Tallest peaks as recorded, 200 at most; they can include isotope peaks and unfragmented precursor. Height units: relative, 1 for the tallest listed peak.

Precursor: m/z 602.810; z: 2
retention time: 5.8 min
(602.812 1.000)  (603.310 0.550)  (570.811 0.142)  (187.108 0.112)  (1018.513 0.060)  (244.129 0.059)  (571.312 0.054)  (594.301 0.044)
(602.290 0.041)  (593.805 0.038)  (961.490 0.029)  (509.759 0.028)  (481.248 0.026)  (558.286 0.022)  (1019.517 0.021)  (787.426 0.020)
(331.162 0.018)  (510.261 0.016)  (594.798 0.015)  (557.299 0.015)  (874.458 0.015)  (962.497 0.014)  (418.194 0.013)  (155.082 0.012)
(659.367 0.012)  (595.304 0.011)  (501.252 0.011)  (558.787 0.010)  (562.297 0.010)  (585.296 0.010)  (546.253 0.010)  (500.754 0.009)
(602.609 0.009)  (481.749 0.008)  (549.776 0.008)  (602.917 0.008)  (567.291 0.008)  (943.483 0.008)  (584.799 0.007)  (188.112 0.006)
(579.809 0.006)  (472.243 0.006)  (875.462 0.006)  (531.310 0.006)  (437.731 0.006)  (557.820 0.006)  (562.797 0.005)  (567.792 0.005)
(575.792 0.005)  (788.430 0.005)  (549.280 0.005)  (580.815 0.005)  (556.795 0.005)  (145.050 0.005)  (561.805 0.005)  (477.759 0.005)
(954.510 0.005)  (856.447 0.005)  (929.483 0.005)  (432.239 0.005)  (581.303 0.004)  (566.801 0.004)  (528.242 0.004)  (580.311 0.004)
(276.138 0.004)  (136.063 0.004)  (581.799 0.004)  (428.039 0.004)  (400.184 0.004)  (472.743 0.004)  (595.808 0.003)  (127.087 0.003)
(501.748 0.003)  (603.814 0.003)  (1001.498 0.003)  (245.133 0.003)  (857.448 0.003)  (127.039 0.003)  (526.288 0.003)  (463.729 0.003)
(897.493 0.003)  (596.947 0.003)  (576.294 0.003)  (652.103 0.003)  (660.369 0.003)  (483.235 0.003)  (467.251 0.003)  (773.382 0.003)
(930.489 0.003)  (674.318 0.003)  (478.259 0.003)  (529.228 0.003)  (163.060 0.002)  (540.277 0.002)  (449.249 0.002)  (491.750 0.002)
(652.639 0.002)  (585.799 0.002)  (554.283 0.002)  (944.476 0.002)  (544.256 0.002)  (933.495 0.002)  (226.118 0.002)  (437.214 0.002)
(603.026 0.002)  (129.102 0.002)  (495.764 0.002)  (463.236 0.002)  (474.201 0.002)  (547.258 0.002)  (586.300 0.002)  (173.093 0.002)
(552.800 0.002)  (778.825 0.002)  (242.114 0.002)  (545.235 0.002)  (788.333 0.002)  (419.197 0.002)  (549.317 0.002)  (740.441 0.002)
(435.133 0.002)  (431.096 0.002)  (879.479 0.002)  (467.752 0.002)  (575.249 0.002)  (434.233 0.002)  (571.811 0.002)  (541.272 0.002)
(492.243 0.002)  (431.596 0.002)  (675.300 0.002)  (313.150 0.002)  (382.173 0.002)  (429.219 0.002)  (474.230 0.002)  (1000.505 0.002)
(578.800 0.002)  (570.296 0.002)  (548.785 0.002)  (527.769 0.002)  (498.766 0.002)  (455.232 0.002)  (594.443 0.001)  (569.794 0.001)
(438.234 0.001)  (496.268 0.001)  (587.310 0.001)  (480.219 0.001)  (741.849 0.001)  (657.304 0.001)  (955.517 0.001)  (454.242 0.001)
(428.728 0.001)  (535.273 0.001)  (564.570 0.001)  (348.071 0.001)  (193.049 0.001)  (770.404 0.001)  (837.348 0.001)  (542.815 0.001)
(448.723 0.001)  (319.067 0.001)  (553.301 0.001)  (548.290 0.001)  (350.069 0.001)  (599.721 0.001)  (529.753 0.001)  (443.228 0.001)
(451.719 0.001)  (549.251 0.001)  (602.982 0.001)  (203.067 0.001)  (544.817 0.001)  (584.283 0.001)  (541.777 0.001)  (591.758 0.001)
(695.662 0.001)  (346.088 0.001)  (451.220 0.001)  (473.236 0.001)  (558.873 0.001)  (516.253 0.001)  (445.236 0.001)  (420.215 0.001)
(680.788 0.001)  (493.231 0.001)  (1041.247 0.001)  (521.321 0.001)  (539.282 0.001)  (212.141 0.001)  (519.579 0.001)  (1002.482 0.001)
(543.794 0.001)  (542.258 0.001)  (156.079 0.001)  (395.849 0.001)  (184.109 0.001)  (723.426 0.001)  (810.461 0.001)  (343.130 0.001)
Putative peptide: M(ox)KRVQQSSGPA
Confidence in the match: very strong, 99%
Mods: oxidation on M1 | Calculated mass: 1203.6030 Da | Share of listed intensity explained: 69% | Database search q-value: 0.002 | Species: Homo sapiens | Measured neutral mass: 1203.605 Da | Order not shown by the fragments: M1-K2
Explained peaks:
602.812  parent^2+
570.811  parent-CH4SO^2+
187.108  y2
1018.513  b9
244.129  y3
571.312  parent-CH4SO^2+ isotope
594.301  parent-NH3^2+
593.805  parent-H2O^2+
961.490  b8
509.759  b9^2+
481.248  b8^2+
558.286  b10^2+
1019.517  b9 isotope
787.426  b6
331.162  y4
510.261  b9^2+ isotope
594.798  parent-NH3^2+ isotope
874.458  b7
962.497  b8 isotope
418.194  y5
155.082  internal GP
659.367  b5
595.304  parent-NH3^2+ 2nd isotope
501.252  b9-NH3^2+
558.787  b10^2+ isotope
546.253  y6
500.754  b9-H2O^2+
481.749  b8^2+ isotope
549.776  b10-NH3^2+
943.483  b8-H2O
188.112  y2 isotope
472.243  b8-H2O^2+
875.462  b7 isotope
531.310  b4
437.731  b7^2+
788.430  b6 isotope
549.280  b10-H2O^2+
954.510  b9-CH4SO
856.447  b7-H2O
929.483  y9
432.239  b3
528.242  y6-H2O
276.138  b2
400.184  y5-H2O
472.743  b8-H2O^2+ isotope
595.808  parent-NH3^2+ 3rd isotope
127.087  internal GP-CO
501.748  b9-NH3^2+ isotope
245.133  y3 isotope
857.448  b7-H2O isotope
897.493  b8-CH4SO
660.369  b5 isotope
773.382  y8
930.489  y9 isotope
674.318  y7
529.228  y6-NH3
944.476  b8-H2O isotope
933.495  a8
226.118  y3-H2O
547.258  y6 isotope
242.114  internal SGP
419.197  y5 isotope
571.811  parent-CH4SO^2+ 2nd isotope
313.150  y4-H2O
429.219  b7-NH3^2+
1000.505  b9-H2O
438.234  b7^2+ isotope
955.517  b9-CH4SO isotope
428.728  b7-H2O^2+
770.404  b6-NH3
443.228  internal VQQS
212.141  b2-CH4SO
723.426  b6-CH4SO
810.461  b7-CH4SO

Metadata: The analysed material came from Homo sapiens. Sample conditions: strain: A375; material: melanoma cells; extract: MHC class I immunopeptides (mild acid elution); method: Orbitrap Astral, data dependent acquisition. Proteolytic digestion was not part of the sample preparation. MS2 fragmentation method: HCD.